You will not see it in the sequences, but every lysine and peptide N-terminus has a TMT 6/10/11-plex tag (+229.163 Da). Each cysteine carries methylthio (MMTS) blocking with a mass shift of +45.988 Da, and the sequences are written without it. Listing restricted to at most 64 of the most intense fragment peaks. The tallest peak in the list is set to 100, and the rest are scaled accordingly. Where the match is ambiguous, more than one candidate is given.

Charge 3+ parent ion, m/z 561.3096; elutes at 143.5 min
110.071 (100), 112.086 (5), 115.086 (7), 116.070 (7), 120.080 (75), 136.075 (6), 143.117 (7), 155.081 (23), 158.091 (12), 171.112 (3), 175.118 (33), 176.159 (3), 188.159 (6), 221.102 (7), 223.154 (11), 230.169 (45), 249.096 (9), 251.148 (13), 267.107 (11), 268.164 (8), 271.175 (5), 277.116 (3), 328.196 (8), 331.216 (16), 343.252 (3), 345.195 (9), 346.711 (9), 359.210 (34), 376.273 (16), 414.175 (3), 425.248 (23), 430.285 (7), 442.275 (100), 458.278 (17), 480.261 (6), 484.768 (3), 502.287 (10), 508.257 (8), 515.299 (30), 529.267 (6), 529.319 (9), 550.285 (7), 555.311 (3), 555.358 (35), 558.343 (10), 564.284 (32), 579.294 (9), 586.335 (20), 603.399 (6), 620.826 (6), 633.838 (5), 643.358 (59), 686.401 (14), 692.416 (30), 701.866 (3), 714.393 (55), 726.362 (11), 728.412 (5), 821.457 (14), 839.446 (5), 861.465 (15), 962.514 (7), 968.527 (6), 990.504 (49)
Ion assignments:
- 110.071: imm H
- 112.086: imm R-NH3
- 120.080: imm F
- 143.117: int GL-CO
- 155.081: int PG
- 158.091: y1-NH3
- 171.112: int GL
- 175.118: y1
- 223.154: int HL-CO
- 230.169: whole tag
- 249.096: int EH-H2O
- 251.148: int HL
- 267.107: int EH
- 268.164: int LPG
- 271.175: y2-NH3
- 277.116: int FE
- 328.196: y3-NH3
- 331.216: a1
- 346.711: y6++
- 359.210: b1
- 414.175: int FEH
- 425.248: y4-NH3
- 430.285: a2
- 442.275: y4
- 458.278: b2
- 484.768: y8++
- 515.299: b3
- 555.358: y5
- 558.343: a4
- 564.284: b9++
- 586.335: b4
- 620.826: b10++
- 643.358: b5
- 686.401: a6
- 692.416: y6
- 714.393: b6
- 821.457: y7
- 861.465: b7
- 962.514: a8
- 968.527: y8
- 990.504: b8
Top candidate: EVGAGAFEHLPGLR
P(correct): 0.99
Could also be: none
Modified residues: only the fixed ones
Intensity explained: 86%
Protein's organism: Rattus norvegicus
Measured neutral mass: 1680.907 Da
Probable co-eluting peptide: DYAFIHFDERDGAVK (4+, m/z 561.05): y1 376.273, b2 508.257, b3 579.294, y4 603.399, b4 726.362, b5 839.446

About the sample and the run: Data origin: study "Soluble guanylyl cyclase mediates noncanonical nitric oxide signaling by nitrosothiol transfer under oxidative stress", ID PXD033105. Species in the dataset: Mus musculus and Rattus norvegicus. Digestion enzyme: trypsin. Run on Q Exactive HF.